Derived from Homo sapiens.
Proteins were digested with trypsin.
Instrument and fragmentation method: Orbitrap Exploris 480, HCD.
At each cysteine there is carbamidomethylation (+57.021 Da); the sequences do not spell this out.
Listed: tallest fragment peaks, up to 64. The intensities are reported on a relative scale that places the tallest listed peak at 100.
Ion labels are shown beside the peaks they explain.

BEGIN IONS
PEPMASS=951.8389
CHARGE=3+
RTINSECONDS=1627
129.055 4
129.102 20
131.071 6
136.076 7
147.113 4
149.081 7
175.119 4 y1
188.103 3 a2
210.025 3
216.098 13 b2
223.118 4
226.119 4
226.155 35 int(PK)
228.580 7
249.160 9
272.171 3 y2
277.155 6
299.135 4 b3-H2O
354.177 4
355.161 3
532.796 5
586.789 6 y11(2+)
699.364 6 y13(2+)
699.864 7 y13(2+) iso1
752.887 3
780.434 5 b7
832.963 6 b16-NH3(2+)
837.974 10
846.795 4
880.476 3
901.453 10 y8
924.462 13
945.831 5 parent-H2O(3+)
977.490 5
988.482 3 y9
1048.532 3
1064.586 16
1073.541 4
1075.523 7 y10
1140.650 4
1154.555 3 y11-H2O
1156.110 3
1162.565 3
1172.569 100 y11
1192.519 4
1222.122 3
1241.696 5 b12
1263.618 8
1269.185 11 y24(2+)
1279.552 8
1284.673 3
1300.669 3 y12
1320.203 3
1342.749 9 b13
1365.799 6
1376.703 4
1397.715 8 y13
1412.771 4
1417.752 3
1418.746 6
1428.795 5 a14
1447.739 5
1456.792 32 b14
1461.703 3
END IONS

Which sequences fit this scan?
NTTPLPRPPPGLTNPKPSSPWSSTAPR
Certainty: 99%

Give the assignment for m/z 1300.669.
The ion at m/z 1300.669 is y12, corresponding to the last 12 residues (KPSSPWSSTAPR), charge 1+.

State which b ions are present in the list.
b2, b7, b12, b13 and b14.

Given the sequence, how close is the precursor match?
The theoretical m/z is 951.8384, which gives an error of +0.5 ppm.

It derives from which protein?
Trinucleotide repeat-containing gene 6B protein (TNRC6B, Q9UPQ9), residues 1594 to 1620.